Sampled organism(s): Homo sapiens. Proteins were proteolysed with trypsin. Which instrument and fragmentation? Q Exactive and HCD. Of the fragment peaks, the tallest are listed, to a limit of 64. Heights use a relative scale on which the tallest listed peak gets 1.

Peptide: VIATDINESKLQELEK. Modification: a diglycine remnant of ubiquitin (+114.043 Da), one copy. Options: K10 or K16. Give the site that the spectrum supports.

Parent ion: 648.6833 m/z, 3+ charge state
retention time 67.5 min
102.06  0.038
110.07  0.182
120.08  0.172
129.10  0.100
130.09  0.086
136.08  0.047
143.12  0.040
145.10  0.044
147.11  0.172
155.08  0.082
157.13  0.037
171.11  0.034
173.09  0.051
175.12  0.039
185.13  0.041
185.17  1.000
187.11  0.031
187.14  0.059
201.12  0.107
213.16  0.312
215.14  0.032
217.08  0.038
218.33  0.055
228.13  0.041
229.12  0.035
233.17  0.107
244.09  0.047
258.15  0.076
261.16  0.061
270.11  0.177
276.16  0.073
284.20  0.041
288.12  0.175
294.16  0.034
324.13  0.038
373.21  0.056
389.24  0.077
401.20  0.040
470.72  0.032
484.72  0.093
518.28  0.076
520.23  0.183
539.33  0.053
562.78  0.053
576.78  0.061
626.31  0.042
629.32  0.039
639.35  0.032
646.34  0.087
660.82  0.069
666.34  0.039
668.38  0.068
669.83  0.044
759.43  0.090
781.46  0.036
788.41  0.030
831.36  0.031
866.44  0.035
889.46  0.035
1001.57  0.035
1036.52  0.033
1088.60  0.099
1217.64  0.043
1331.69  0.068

The modification is on K10: VIATDINESK(gg)LQELEK. For y(1) at 147.11, y(5) at 646.34 and y(6) at 759.43, K10 gives a match and placement on K16 gives none.

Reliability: 99%
Labelled peaks:
102.06,Imm-E
129.10,y(1)-H2O
130.09,y(1)-NH3
145.10,int(AT-CO)
147.11,y(1)
155.08,int(AT-H2O)
157.13,int(IA-CO)
173.09,int(AT)
185.13,int(IA)
185.17,a(2)
201.12,int(DI-CO)
213.16,b(2)
217.08,int(TD)
228.13,int(IN)
229.12,int(DI)
244.09,int(NE)
258.15,y(2)-H2O
270.11,int(ATD-H2O)
276.16,y(2)
284.20,b(3)
288.12,int(ATD)
389.24,y(3)
401.20,int(IATD)
518.28,y(4)
629.32,y(5)-NH3
646.34,y(5)
666.34,y(10) 2+
759.43,y(6)
866.44,y(14) 2+
1001.57,y(7)
1088.60,y(8)
1217.64,y(9)
1331.69,y(10)
Apparently also in the isolation window: FSTHESAAHAIVSVNGTTIEGHVVK [z=4] - y(5) 539.33, y(6) 668.38, y(7) 781.46, b(8) 831.36